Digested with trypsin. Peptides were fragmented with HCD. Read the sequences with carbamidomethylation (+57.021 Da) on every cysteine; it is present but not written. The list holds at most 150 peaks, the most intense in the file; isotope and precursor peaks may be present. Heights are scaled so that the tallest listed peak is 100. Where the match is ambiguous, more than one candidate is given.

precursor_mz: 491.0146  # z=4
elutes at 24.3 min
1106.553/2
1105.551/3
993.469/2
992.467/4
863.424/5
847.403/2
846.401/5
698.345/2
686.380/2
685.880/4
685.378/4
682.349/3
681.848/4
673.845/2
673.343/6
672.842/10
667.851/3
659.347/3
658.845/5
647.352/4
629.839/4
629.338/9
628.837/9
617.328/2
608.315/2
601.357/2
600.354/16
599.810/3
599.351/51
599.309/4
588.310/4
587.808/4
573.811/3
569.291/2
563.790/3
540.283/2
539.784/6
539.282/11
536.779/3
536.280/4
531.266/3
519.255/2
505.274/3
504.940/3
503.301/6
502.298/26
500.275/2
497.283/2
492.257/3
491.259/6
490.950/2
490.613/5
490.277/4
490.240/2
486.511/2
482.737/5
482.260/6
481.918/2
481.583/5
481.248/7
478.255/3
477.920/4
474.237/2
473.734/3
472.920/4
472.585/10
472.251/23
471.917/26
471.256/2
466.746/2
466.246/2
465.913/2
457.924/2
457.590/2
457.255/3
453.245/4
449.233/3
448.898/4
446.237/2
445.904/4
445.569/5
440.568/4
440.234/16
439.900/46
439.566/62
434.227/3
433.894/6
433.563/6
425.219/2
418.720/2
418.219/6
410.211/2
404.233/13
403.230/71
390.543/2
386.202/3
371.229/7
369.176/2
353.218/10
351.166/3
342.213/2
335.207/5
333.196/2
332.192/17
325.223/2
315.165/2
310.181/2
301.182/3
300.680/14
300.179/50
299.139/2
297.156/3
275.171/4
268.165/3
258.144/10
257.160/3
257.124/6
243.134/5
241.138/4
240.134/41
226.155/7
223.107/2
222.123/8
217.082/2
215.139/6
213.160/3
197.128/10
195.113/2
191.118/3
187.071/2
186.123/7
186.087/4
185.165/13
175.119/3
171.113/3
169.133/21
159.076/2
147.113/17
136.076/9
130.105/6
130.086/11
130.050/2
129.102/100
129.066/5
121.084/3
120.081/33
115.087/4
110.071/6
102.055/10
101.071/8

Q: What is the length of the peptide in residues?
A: The peptide is 18 residues long.

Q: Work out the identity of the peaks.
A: y1 +K (147.113), y2 +Q (275.171), y3 +G (332.192), y4 +A (403.230), y5 +V (502.298), y6 +P (599.351), y6^2+ (300.179), b2 +EK (258.144), b3 +I (371.229), b4 +E (500.275), b11^2+ (608.315), b12^2+ +F (681.848), y1-18 (129.102), y1-17 (130.086), y2-18 (257.160), y3-17 (315.165), y4-17 (386.202), b2-18 (240.134), b3-18 (353.218), b4-18 (482.260), b5-18 (569.291), b10-18^2+ (563.790), b11-18^2+ (599.309), b12-18^2+ (672.842), a1 (102.055), prec-18^4+ (486.511), internal AG (129.066), internal DA-28 (159.076), internal PV-28 (169.133), internal VA (171.113), internal GQ (186.087), internal KG (186.123), internal DA (187.071), internal PV (197.128), internal IE-28 (215.139), internal ES (217.082), internal IE (243.134), internal AGQ (257.124), internal PVA (268.165), internal PVAGQ (453.245), imm(Q) (101.071), imm(F) (120.081), imm(F) M+1 (121.084), y1-18 M+1 (130.105), b2-18 M+1 (241.138), y6^2+ M+1 (300.680), y6^2+ M+2 (301.182), y3 M+1 (333.196), y4 M+1 (404.233), y5 M+1 (503.301), b11-18^2+ M+1 (599.810), y6 M+1 (600.354), y6 M+2 (601.357), b12-18^2+ M+1 (673.343), b12-18^2+ M+2 (673.845), b12^2+ M+1 (682.349)

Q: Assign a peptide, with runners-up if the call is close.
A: EKIESEKGKDAFPVAGQK - 0.99

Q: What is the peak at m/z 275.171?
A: m/z: 275.171 | Ion: y2 | Description: the last 2 residues (QK), charge 1+

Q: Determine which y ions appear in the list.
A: y1, y2, y3, y4, y5 and y6.

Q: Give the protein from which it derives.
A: UV excision repair protein RAD23 homolog B (RAD23B, P54727), residues 28 to 45.

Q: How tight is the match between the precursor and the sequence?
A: Theoretical m/z 491.0139; mass error +1.4 ppm.